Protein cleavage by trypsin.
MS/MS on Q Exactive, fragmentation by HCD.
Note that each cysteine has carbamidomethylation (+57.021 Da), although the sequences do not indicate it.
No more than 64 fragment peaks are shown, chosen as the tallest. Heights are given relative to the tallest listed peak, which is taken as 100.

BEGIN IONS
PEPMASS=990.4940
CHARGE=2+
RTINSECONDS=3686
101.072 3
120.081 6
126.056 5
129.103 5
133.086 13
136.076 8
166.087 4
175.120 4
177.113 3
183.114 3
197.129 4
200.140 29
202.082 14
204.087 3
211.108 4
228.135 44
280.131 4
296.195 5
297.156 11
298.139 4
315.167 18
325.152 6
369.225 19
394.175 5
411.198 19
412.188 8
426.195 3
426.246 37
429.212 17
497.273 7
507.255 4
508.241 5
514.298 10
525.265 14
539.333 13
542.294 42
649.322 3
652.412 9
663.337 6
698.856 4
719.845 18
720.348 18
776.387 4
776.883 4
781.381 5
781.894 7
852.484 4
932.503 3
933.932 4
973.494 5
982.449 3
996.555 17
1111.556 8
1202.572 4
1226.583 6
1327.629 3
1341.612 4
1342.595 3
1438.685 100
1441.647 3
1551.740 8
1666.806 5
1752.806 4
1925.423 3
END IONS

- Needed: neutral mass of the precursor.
  Mass (neutral) 1978.973 Da, computed as (m/z − 1.00728) × 2.

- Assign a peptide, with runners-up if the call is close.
  1) NLSNLPDDDGSAELLGPPR: near certain, 99%

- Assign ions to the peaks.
  175.120 y1; 369.225 y3; 426.246 y4; 539.333 y5; 652.412 y6; 852.484 y8; 996.555 y10; 1111.556 y11; 1226.583 y12; 1341.612 y13; 1438.685 y14; 719.845 y14++; 1551.740 y15; 776.387 y15++; 1752.806 y17; 228.135 b2; 315.167 b3; 429.212 b4; 542.294 b5; 1441.647 b14; 211.108 b2-NH3; 297.156 b3-H2O; 298.139 b3-NH3; 411.198 b4-H2O; 412.188 b4-NH3; 525.265 b5-NH3; 200.140 a2; 514.298 a5; 202.082 int(SN); 720.348 y14++ 13C; 776.883 y15++ 13C

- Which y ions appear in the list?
  y1, y3, y4, y5, y6, y8, y10, y11, y12, y13, y14, y15 and y17.

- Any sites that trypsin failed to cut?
  None.

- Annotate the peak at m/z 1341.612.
  For m/z 1341.612, the assignment is y13: the last 13 residues (DDDGSAELLGPPR), charge 1+.